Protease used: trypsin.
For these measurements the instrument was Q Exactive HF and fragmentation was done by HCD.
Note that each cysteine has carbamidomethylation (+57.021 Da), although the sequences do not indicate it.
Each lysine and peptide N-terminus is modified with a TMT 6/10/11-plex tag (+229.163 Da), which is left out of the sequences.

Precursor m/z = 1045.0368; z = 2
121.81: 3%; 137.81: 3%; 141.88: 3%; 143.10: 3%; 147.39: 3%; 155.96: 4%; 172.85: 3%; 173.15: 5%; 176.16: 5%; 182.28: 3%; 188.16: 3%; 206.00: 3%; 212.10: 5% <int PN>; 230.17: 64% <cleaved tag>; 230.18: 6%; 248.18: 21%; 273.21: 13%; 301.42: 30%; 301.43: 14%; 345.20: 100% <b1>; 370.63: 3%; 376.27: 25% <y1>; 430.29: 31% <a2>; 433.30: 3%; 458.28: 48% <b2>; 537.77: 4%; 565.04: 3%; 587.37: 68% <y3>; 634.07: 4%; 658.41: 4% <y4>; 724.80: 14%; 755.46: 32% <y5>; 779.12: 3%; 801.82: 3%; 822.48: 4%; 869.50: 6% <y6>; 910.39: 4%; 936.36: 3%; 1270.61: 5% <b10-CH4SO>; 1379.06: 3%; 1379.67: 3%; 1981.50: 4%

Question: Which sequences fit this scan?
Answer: DIPNTSSM[Oxidation]ENPAPNK
Reliability: 99%

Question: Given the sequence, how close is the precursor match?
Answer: The calculated m/z equals 1045.0354; accordingly, the error equals +1.3 ppm.

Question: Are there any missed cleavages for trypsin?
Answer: No missed sites.

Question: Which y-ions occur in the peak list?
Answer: y1, y3, y4, y5 and y6.